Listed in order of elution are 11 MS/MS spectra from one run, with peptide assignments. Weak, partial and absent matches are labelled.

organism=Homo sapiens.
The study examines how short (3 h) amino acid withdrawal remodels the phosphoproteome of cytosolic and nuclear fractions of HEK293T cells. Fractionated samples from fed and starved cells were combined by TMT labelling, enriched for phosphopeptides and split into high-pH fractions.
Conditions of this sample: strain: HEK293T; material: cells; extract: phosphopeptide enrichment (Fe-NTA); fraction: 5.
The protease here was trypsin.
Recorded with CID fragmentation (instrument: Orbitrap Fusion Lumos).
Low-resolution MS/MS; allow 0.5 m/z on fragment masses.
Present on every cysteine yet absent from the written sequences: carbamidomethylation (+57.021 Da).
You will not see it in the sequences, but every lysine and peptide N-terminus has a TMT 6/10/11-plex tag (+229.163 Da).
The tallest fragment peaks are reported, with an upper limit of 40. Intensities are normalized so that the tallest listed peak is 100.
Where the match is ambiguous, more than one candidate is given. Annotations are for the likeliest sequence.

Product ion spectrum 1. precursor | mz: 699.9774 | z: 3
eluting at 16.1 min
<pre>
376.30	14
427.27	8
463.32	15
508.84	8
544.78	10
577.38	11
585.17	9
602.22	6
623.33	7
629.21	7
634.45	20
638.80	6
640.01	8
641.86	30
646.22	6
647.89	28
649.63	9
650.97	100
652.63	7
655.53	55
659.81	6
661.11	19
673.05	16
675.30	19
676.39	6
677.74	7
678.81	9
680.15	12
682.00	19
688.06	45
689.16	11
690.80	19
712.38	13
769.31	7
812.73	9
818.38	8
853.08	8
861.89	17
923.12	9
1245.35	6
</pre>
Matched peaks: y1+ +K 376.30; y2+ +S 463.32; y3+ +N 577.38; y5++ +M[Oxidation]E 427.27; y9++ 690.80; b10+ 1245.35; b10++ 623.33; b13++ +M[Oxidation]EN 818.38; b14++ +S 861.89; y8-H3PO4++ 585.17; y9-H3PO4++ 641.86; y9-H2O++ 682.00; b9-H3PO4++ 508.84; b11-H3PO4++ 647.89; b11-H2O++ 688.06; b12-H3PO4++ 712.38; b13-H3PO4++ 769.31; b14-H3PO4++ 812.73; b14-H2O++ 853.08
Top hit: ISGSGSNS[Phospho]DMM[Oxidation]ENSK - 0.65; ISGSGS[Phospho]NSDMM[Oxidation]ENSK - 0.10; ISGS[Phospho]GSNSDMM[Oxidation]ENSK - 0.10; IS[Phospho]GSGSNSDMM[Oxidation]ENSK - 0.05

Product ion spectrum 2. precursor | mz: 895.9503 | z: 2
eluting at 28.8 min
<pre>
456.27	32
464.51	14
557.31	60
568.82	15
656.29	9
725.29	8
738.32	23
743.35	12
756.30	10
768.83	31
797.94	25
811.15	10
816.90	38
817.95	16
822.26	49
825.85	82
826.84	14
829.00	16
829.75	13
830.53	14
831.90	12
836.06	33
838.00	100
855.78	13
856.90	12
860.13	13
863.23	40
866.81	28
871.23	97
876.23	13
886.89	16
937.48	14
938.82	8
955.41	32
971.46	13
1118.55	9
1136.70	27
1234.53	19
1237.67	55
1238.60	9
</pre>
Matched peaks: y4+ 456.27; y11+ 1234.53; b3+ +LVD 557.31; b4+ +V 656.29; b5+ +S 743.35; b7+ +PD 955.41; y7-H3PO4+ 738.32; y11-H3PO4+ 1136.70; b7-H2O+ 937.48; b10-H3PO4+ 1237.67; y13++ or b5-H2O+ 725.29; precursor-H2O++ 886.89; b10-H3PO4+ iso1 1238.60
Top hit: LVDVSPDRGS[Phospho]PPSR - 0.85; something unlisted - 0.15
Matched intensity: 30%

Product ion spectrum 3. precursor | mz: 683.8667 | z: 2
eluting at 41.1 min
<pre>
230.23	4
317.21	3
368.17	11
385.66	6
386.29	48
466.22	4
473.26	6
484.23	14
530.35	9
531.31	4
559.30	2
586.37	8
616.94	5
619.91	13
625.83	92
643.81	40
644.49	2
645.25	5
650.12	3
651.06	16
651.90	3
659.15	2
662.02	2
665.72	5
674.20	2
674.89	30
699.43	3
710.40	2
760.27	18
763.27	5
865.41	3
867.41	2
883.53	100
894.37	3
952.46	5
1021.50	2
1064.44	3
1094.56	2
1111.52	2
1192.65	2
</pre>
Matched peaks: y4+ 473.26; y5+ +L 586.37; y6+ +I 699.43; y8+ +PS 883.53; b1+ +S 317.21; b2+ +S[Phospho] 484.23; b6+ 894.37; b8+ +AV 1064.44; b9+ +Q 1192.65; y9-H3PO4+ 952.46; b2-H3PO4+ 386.29; b2-H2O+ 466.22; b5-H2O+ 763.27; b7-H3PO4+ 867.41; b9-H3PO4+ 1094.56; precursor-H2O++ 674.89
Top hit: SS[Phospho]PSILAVQR - 0.98
Matched intensity: 48%

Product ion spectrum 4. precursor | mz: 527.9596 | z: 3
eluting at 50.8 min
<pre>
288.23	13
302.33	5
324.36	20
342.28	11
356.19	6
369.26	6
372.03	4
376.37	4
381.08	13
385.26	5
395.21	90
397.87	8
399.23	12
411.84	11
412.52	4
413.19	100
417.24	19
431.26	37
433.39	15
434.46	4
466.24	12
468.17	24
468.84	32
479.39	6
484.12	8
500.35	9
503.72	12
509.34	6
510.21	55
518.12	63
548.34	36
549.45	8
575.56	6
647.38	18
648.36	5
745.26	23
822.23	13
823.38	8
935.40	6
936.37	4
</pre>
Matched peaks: y1+ +K 376.37; y2+ +G 433.39; y3+ +D 548.34; y4+ +V 647.38; y4++ 324.36; y5++ +L 381.08; b2+ +SN 431.26; b5++ +T[Phospho]PI 411.84; b6+ +L 935.40; b6++ 468.17; b7++ +V 518.12; b8++ +D 575.56; b2-H2O+ 413.19; y2+ iso1 434.46; y3+ iso1 549.45; y4+ iso1 648.36; b6+ iso1 936.37
Top hit: SNT[Phospho]PILVDGK - 0.95
Matched intensity: 51%

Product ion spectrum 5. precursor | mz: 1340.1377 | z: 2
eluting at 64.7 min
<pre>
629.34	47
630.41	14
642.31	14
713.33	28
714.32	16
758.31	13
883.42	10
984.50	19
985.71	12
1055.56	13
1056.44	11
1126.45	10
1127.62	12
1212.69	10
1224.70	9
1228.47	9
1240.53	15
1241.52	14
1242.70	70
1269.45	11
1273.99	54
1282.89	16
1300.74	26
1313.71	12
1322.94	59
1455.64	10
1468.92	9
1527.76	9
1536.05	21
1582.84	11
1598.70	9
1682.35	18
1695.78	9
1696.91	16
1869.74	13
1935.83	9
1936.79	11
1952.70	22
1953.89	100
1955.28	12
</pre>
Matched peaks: y5+ 642.31; y6+ +A 713.33; y8+ +AV 883.42; y9+ +T 984.50; y10+ +A 1055.56; y11+ +A 1126.45; y12+ +N 1240.53; y18-NH3+ 1935.83; b5-H3PO4+ 629.34; b10-H3PO4+ 1228.47; b12-H3PO4+ 1455.64; y16+ or b14+ 1695.78; b5-H3PO4+ iso1 630.41; y6+ iso1 714.32; y10+ iso1 1056.44; y12+ iso1 1241.52; y18-NH3+ iso1 1936.79
Top hit: ASTAS[Phospho]PCNNNINAATAVALQEPR - 0.80; AS[Phospho]TASPCNNNINAATAVALQEPR - 0.10; AST[Phospho]ASPCNNNINAATAVALQEPR - 0.05

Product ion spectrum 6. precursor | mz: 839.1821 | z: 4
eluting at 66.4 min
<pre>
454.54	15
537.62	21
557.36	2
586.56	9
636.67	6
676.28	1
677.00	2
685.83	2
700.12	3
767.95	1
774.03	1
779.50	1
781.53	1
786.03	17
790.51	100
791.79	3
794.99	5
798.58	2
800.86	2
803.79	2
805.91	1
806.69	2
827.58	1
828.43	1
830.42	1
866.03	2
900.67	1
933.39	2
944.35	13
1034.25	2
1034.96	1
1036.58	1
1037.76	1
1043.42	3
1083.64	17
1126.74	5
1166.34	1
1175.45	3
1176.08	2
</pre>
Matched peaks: y8++ 454.54; y10++ +PS[Phospho] 586.56; y15++ 866.03; b13++ 700.12; b18-H2O++ 944.35; b20-H3PO4++ 1043.42; b22-H3PO4++ 1175.45; y10-H3PO4++ or y9++ 537.62
Top hit: AATAARPPAPPPAPQPPSPT[Phospho]PS[Phospho]PPRPTLAR - 0.45; AATAARPPAPPPAPQPPS[Phospho]PTPS[Phospho]PPRPTLAR - 0.40; something unlisted - 0.15

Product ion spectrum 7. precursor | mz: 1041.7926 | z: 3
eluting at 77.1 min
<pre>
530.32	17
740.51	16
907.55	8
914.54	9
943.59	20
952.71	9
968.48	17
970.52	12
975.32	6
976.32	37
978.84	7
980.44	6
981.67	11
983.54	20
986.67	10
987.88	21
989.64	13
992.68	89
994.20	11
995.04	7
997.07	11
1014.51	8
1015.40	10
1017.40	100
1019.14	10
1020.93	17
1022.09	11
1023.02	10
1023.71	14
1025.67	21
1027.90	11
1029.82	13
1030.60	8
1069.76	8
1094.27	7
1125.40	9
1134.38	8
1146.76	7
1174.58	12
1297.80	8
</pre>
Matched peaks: y3+ +PGK 530.32; y5+ +PL 740.51; y6+ +S[Phospho] 907.55; y8+ +MS 1125.40; b20++ 1297.80
Top hit: LDSSEM[Oxidation]DHSENEDYTMSS[Phospho]PLPGK - 0.75; LDSSEM[Oxidation]DHS[Phospho]ENEDYTMSSPLPGK - 0.05; something unlisted - 0.20

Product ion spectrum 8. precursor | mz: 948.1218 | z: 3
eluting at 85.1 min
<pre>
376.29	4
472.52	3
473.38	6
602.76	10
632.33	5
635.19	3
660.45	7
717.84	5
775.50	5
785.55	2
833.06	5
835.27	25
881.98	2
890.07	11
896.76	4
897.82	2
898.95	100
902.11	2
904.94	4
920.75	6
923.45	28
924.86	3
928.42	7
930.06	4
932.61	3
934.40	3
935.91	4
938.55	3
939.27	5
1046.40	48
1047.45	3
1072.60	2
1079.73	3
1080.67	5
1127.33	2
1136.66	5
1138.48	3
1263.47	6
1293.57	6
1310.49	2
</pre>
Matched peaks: y1+ +K 376.29; y2+ +P 473.38; y4++ +KL 472.52; y6++ +FN 602.76; y7++ +D 660.45; y9++ +DD 775.50; y11++ +DD 890.07; y14++ +SGS[Phospho] 1046.40; b9+ 1293.57; b10-H3PO4+ 1310.49; b16-H3PO4++ 1136.66
Top hit: VEMYSGS[Phospho]DDDDDFNKLPK - 0.75; VEMYS[Phospho]GSDDDDDFNKLPK - 0.25

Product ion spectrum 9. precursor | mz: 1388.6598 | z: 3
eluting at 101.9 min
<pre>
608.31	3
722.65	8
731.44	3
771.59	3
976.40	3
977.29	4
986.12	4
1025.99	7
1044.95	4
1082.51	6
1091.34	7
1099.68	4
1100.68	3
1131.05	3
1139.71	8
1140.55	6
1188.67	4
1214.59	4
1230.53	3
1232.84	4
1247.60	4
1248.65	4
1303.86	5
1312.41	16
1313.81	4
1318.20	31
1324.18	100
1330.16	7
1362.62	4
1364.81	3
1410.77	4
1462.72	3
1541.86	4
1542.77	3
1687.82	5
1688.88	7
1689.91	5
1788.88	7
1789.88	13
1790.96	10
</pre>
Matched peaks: y10+ 1247.60; y11+ +D 1362.62; y12++ +V 731.44; y14+ +PE 1687.82; y15+ +T 1788.88; y27++ 1541.86; b5+ 1082.51; b6-H3PO4+ 1099.68; b7-H3PO4+ 1214.59; b7-H3PO4++ 608.31; b17-H3PO4++ or b26-H2O+++ 1139.71; y22++ or b7+ 1312.41; b6-H3PO4+ iso1 1100.68
Top hit: RKGS[Phospho]DDDGGDS[Phospho]PVQDIDTPEVDLYQLQVNTLR - 0.85; something unlisted - 0.15
Matched intensity: 22%

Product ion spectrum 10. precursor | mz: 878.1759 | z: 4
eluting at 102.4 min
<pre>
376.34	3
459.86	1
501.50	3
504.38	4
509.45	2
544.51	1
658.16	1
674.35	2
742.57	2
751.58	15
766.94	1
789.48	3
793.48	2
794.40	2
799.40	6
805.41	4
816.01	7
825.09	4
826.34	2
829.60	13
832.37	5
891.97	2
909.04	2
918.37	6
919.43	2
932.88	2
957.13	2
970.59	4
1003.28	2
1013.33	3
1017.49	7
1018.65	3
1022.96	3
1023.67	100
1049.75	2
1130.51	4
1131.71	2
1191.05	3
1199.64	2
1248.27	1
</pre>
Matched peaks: y1+ +K 376.34; y2+ +Q 504.38; b5+ 805.41; b6+ +I 918.37; b7+ +V 1017.49; b8+ +I 1130.51; y23-H3PO4+++ 1023.67; b9-H3PO4+ 1199.64; b6+ iso1 919.43; b7+ iso1 1018.65; b8+ iso1 1131.71
Top hit: LEDAFIVIS[Phospho]DS[Phospho]DGEEPKEENGLQK - 0.90
Matched intensity: 57%

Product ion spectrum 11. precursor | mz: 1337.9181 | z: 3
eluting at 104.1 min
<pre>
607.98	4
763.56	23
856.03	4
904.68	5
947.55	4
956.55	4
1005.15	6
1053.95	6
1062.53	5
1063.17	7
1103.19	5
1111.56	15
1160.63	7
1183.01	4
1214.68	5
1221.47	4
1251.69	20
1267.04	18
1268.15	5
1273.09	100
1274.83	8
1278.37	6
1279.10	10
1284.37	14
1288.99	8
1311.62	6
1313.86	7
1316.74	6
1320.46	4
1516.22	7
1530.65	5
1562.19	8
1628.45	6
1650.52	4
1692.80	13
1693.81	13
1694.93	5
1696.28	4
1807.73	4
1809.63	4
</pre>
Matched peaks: y15+ 1692.80; y16+ +D 1807.73; y16++ 904.68; y19++ +SDD 1063.17; b19-H3PO4++ 1316.74; b15-H3PO4++ or y20-H2O++ 1111.56; y15+ iso1 1693.81
Top hit: QQFHS[Phospho]KPVDS[Phospho]DSDDDPLEAFM[Oxidation]AEVEDQAAR - 0.45; QQFHSKPVDS[Phospho]DS[Phospho]DDDPLEAFM[Oxidation]AEVEDQAAR - 0.15; something unlisted - 0.40